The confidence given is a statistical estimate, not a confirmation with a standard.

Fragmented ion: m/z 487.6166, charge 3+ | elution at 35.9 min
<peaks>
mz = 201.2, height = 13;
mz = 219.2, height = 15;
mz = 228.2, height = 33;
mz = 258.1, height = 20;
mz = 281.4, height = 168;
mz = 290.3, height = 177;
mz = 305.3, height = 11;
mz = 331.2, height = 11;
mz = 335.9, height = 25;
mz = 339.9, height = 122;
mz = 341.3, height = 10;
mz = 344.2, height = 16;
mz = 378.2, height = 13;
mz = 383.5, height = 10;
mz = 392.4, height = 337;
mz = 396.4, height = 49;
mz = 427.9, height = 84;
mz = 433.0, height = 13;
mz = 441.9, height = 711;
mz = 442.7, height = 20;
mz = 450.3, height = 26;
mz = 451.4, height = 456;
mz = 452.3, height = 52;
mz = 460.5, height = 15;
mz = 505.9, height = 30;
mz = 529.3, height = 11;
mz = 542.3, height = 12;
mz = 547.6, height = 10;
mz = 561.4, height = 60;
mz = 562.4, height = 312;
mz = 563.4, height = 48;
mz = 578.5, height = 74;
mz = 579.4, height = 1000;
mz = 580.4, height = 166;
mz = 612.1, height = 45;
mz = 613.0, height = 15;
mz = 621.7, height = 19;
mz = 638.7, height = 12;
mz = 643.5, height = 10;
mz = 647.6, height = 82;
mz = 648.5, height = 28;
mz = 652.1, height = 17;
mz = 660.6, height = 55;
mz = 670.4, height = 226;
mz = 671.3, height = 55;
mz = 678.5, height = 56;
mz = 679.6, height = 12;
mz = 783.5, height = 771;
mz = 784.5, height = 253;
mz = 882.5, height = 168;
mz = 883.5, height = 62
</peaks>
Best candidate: [+42.0106]-VDREQLVQK[+304.2054] - near certain
Modified residues: acetylation on the N-terminus and an iTRAQ 8-plex tag on K9
Precursor error: -1.5 ppm
Explained intensity: 85%
Backbone bonds with an ion: 5 of 8
Protein match: 14-3-3 protein gamma (Ywhag, P61983)
Protein positions: 2-10
Observed mass: 1459.828 Da
Assignments:
451.4,y1
579.4,y2
290.3,y2^2
678.5,y3
339.9,y3^2
542.3,b4
670.4,b5
335.9,b5^2
783.5,b6
392.4,b6^2
882.5,b7
441.9,b7^2
505.9,b8^2
561.4,y2-H2O
562.4,y2-NH3
452.3,y1 iso1
563.4,y2-NH3 iso1
580.4,y2 iso1
671.3,b5 iso1
679.6,y3 iso1
784.5,b6 iso1
883.5,b7 iso1

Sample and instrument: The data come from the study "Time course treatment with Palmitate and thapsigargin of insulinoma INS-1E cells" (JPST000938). The sample was prepared from Rattus rattus. Experimental condition: material: INS-1E insulinoma cells; strain: INS-1E. Digestion was done with trypsin. Instrument and fragmentation method: LTQ Orbitrap Velos, CID. The fragment scans are low resolution (about ±0.5 m/z).